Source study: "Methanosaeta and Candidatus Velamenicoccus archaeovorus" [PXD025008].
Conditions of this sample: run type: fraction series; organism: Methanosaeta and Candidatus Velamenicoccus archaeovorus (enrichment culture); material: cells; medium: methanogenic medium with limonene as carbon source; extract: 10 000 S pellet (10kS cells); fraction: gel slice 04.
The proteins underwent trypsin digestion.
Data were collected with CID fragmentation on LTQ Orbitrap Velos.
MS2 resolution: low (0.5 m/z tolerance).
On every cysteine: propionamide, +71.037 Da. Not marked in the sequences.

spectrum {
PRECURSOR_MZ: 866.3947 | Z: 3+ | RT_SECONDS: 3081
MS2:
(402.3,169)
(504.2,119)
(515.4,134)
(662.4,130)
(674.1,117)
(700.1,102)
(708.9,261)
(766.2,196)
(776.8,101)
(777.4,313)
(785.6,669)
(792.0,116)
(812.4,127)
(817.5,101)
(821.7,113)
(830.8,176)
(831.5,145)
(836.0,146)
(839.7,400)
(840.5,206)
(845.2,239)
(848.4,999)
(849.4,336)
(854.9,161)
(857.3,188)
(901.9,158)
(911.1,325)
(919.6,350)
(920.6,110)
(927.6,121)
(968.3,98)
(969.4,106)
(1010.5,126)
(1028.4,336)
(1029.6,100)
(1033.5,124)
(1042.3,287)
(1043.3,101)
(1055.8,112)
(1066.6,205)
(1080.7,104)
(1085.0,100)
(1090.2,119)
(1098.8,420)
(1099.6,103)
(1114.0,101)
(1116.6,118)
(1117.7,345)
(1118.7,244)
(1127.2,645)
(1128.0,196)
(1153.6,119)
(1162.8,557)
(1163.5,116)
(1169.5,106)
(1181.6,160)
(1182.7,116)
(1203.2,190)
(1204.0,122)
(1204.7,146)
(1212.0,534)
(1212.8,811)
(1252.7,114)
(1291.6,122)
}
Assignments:
y4 402.3
y5 +L 515.4
y6 +M[Oxidation] 662.4
y7 +D 777.4
y8 +A 848.4
y9 +A 919.6
y10 +F 1066.6
y11 +D 1181.6
y12 +A 1252.7
y15++ +PGY 785.6
y16++ +T 836.0
y20++ 1080.7
b7 812.4
b9 +DT 1028.4
b14++ 766.2
b15++ +F 839.7
b17++ +AA 911.1
b20++ +DM[Oxidation]L 1098.8
b21++ +G 1127.2
b22++ +A 1162.8
b23++ +V 1212.0
b15-H2O++ 830.8
b17-H2O++ 901.9
b22-H2O++ 1153.6
b23-H2O++ 1203.2
y8 isotope 849.4
y9 isotope 920.6
b9 isotope 1029.6
y11 isotope 1182.7
Assignment: NHSVQM[Oxidation]VDTPGYADFAADM[Oxidation]LGAVR (0.99)
PTMs: oxidation on M6 and oxidation on M19 | Elemental formula: C110H169N31O38S2 | Intensity explained: 59% | Bonds covered: 16 of 23 | Precursor neutral mass: 2596.162 Da